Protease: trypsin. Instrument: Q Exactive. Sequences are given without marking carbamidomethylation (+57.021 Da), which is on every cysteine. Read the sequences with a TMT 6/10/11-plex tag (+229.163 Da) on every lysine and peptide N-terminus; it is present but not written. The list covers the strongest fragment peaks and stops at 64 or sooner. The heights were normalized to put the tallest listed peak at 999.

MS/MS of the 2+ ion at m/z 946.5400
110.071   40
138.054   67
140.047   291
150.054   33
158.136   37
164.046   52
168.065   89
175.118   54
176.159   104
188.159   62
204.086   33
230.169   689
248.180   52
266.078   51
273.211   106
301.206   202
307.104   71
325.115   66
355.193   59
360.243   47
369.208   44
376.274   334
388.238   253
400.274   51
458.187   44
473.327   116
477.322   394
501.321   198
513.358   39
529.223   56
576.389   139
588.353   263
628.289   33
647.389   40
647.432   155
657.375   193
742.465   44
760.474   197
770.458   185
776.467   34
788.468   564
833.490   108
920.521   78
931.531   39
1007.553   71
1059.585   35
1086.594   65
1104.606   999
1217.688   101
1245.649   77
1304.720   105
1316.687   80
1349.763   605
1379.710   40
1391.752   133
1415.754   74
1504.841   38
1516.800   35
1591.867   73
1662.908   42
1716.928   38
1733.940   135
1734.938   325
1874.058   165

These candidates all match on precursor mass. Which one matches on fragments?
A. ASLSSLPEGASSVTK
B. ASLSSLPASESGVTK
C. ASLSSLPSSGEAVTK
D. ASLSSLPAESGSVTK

Pick C, ASLSSLPSSGEAVTK. The b and y ions that match come to 18 for A, 18 for B, 24 for C and 18 for D.

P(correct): 0.99
Annotated peaks: cleaved tag = 230.169, a1 = 273.211, b1 = 301.206, a2 = 360.243, y1 = 376.274, b2 = 388.238, internal PSSGE = 458.187, a3 = 473.327, y2 = 477.322, b3 = 501.321, internal PSSGEA = 529.223, y3 = 576.389, b4 = 588.353, y4 = 647.432, b5-H2O = 657.375, a6 = 760.474, b6-H2O = 770.458, y5 = 776.467, b6 = 788.468, y6 = 833.490, y7 = 920.521, y8 = 1007.553, b9 = 1059.585, y9-H2O = 1086.594, y9 = 1104.606, y10 = 1217.688, b11 = 1245.649, y11 = 1304.720, b12 = 1316.687, y12 = 1391.752, b13 = 1415.754, y13 = 1504.841, b14 = 1516.800, y14 = 1591.867